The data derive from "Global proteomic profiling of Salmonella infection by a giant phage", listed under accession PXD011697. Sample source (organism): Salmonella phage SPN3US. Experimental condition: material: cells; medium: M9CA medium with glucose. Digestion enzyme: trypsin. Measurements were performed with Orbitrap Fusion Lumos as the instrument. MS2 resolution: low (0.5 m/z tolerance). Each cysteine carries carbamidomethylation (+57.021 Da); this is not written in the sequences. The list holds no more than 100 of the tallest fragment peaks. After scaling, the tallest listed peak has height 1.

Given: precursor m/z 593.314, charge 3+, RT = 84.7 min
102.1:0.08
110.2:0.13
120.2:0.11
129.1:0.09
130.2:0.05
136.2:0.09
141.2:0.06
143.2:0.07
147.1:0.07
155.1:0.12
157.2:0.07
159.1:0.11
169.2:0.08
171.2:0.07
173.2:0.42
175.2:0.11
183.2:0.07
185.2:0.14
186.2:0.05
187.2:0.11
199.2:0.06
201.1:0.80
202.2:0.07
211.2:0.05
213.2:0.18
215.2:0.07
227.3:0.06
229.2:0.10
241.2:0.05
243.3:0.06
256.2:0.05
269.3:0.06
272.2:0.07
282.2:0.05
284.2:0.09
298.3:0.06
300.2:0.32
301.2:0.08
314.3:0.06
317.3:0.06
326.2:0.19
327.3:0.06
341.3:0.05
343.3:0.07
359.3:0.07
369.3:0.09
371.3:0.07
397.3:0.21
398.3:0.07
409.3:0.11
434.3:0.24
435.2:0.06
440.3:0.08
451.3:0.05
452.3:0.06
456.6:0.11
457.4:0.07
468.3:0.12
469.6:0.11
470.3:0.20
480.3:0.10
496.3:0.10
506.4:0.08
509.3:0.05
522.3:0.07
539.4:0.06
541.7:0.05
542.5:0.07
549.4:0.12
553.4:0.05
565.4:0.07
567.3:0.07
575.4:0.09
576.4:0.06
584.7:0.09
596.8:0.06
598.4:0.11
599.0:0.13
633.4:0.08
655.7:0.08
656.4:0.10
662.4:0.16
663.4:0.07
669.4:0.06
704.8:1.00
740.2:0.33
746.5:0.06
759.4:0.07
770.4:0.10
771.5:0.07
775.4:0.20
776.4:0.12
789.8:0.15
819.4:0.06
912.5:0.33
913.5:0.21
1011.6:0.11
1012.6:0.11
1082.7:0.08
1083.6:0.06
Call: AEVAPDLAVHLLDGMAR
Estimated probability: 99%
Modified residues: none; Matched intensity: 52%; Precursor neutral mass: 1776.920 Da
Ion assignments:
* 704.8 = y(13)(2+)
* 201.1 = b(2)
* 173.2 = a(2)
* 740.2 = y(14)(2+)
* 912.5 = y(8)
* 300.2 = b(3)
* 434.3 = y(4)
* 913.5 = y(8) isotope
* 775.4 = y(7)
* 662.4 = y(6)
* 789.8 = y(15)(2+)
* 110.2 = immonium H
* 468.3 = b(5)
* 776.4 = y(7) isotope
* 549.4 = y(5)
* 456.6 = y(8)(2+)
* 175.2 = y(1)
* 1011.6 = y(9)
* 598.4 = y(11)(2+)
* 229.2 = y(2)-NH3
* 506.4 = y(9)(2+)
* 1082.7 = y(10)
* 272.2 = a(3)
* 359.3 = y(3)-H2O
* 371.3 = b(4)
* 183.2 = b(2)-H2O
* 565.4 = b(6)-H2O
* 663.4 = y(6) isotope
* 157.2 = y(1)-H2O
* 435.2 = y(4) isotope
* 1083.6 = y(10) isotope
* 282.2 = b(3)-H2O